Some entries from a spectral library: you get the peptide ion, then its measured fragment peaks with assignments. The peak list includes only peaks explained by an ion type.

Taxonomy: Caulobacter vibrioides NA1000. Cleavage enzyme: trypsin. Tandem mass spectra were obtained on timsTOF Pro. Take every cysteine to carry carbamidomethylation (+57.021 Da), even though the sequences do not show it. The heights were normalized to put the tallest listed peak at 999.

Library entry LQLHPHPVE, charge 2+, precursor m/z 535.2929
	197.130;30 [int PV]
	225.122;56 [b2-NH3]
	235.117;181 [int HP]
	242.149;225 [b2]
	247.128;153 [y2]
	326.171;58 [y3-H2O]
	337.219;28 [b3-H2O]
	344.181;739 [y3]
	355.232;116 [b3]
	372.175;98 [int HPH]
	379.207;52 [int QLH]
	431.237;53 [int PHPV]
	461.765;63 [b8++]
	463.231;160 [y4-H2O]
	464.297;324 [a4]
	481.239;307 [y4]
	485.260;140 [int LHPH]
	492.293;532 [b4]
	526.286;53 [p-H2O++]
	560.279;50 [y5-H2O]
	578.293;817 [y5]
	589.346;118 [b5]
	697.342;233 [y6-H2O]
	698.407;221 [a6]
	715.353;241 [y6]
	726.404;999 [b6]
	823.456;166 [b7]
	828.435;416 [y7]
	894.535;331 [a8]
	922.522;148 [b8]
	938.485;209 [y8-H2O]
	939.465;161 [y8-NH3]
	956.498;229 [y8]
Confidence in the match: 0.99